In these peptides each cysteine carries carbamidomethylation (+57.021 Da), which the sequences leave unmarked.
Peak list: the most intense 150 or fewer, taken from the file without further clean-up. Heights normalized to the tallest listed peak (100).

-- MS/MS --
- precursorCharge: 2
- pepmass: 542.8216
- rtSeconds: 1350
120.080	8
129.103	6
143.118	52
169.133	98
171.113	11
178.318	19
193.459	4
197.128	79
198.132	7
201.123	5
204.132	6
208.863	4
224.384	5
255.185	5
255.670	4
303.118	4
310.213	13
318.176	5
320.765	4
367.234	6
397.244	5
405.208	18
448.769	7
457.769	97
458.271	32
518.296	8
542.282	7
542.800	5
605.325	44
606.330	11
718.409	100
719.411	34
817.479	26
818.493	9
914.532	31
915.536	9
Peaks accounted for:
y_1-H2O	129.103
a_2	143.118
int PV-CO	169.133
b_2	171.113
int PV	197.128
int PV 13C	198.132
int LS	201.123
y_2	204.132
int IPV	310.213
y_3	318.176
b_4	367.234
int PVLS	397.244
y_4	405.208
y_9++	457.769
y_9++ 13C	458.271
y_5	518.296
y_6	605.325
y_6 13C	606.330
y_7	718.409
y_7 13C	719.411
y_8	817.479
y_9	914.532
y_9 13C	915.536
Proposed peptide: GIPVLSLSNGK, probability 99%
Elemental formula: C48H85N13O15
Error: -0.1 ppm
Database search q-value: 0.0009
Precursor neutral mass: 1083.629 Da

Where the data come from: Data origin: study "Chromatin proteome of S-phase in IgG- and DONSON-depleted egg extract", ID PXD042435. This one is from Xenopus laevis. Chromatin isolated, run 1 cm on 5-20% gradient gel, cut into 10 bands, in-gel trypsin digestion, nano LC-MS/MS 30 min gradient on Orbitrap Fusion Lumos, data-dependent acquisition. The proteins were cleaved with trypsin. What were the spectra measured on? Orbitrap Fusion Lumos.